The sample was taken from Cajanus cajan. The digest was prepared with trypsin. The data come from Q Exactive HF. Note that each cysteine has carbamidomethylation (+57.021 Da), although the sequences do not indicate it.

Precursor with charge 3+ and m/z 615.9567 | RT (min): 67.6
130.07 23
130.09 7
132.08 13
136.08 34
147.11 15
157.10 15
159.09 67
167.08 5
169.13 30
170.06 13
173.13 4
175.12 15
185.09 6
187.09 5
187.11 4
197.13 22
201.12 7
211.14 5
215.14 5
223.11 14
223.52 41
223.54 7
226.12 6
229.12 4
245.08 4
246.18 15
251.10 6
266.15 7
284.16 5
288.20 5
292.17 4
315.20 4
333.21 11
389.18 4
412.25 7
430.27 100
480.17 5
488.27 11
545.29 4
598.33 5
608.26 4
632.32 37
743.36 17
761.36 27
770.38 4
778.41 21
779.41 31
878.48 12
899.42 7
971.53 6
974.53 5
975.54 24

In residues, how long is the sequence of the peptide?
The peptide has 15 residues.

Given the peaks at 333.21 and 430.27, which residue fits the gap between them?
Observed 97.06, residue mass 97.05, matched to proline (P).

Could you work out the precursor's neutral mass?
Neutral mass = 3 × (m/z − 1.00728) = 1844.848 Da.

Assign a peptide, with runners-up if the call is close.
YKSYLDEWESDPSVK
Posterior probability: 0.99

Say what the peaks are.
130.09 is y1-NH3, 136.08 is imm. Y, 147.11 is y1, 157.10 is internal PS-CO, 159.09 is imm. W, 167.08 is internal PS-H2O, 185.09 is internal PS, 187.11 is internal SV, 201.12 is internal LD-CO, 223.11 is internal SY-CO, 229.12 is internal LD, 245.08 is internal DE, 246.18 is y2, 251.10 is internal SY, 266.15 is internal PSV-H2O, 284.16 is internal PSV, 292.17 is b2, 315.20 is y3-H2O, 333.21 is y3, 412.25 is y4-H2O, 430.27 is y4, 545.29 is y5, 632.32 is y6, 743.36 is y7-H2O, 761.36 is y7, 770.38 is b6, 899.42 is b7

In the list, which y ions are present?
y1, y2, y3, y4, y5, y6 and y7.

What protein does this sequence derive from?
3-hydroxyisobutyryl-CoA hydrolase (KK1_016091, A0A151T3H3), residues 37 to 51.

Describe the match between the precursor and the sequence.
+0.8 ppm, based on a calculated m/z of 615.9562.

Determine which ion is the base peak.
The signal at m/z 430.27 corresponds to y4, namely the last 4 residues (PSVK), charge 1+.